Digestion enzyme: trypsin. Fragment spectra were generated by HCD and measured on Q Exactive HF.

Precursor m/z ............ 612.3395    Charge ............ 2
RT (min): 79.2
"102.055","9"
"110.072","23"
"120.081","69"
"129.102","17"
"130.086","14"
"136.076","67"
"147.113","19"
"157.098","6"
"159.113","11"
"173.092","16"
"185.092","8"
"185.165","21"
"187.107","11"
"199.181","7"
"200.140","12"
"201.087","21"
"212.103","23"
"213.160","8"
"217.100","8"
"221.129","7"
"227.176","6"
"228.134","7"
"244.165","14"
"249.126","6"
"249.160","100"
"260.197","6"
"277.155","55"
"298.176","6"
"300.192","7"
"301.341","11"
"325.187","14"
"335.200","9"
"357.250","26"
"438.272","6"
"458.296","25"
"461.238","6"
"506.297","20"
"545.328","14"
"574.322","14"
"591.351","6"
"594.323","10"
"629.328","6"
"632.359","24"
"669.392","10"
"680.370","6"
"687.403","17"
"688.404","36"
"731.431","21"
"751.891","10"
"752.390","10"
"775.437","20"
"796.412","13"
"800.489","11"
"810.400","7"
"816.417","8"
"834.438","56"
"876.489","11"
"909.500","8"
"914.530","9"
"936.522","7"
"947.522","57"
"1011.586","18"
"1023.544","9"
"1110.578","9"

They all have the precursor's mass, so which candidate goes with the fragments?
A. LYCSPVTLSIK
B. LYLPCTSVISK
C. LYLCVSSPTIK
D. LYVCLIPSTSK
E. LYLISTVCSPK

It's C: LYLCVSSPTIK. Matched b and y ions stand at 5 for A, 5 for B, 10 for C, 5 for D and 6 for E.

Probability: 99%
Peak assignments: 129.10 -> y1-H2O, 130.09 -> y1-NH3, 136.08 -> Imm-Y, 147.11 -> y1, 157.10 -> int. SP-CO, 159.11 -> int. VS-CO, 185.09 -> int. SP, 187.11 -> int. VS, 217.10 -> int. LC, 249.16 -> a2, 260.20 -> y2, 277.16 -> b2, 458.30 -> y4, 545.33 -> y5, 632.36 -> y6, 731.43 -> y7, 834.44 -> y8, 947.52 -> y9, 1110.58 -> y10
Probably mixed in: IVPNILLEQGK (2+, m/z 612.37): 213.16 -> b2, 461.24 -> y4, 574.32 -> y5, 687.40 -> y6, 800.49 -> y7, 914.53 -> y8, 1011.59 -> y9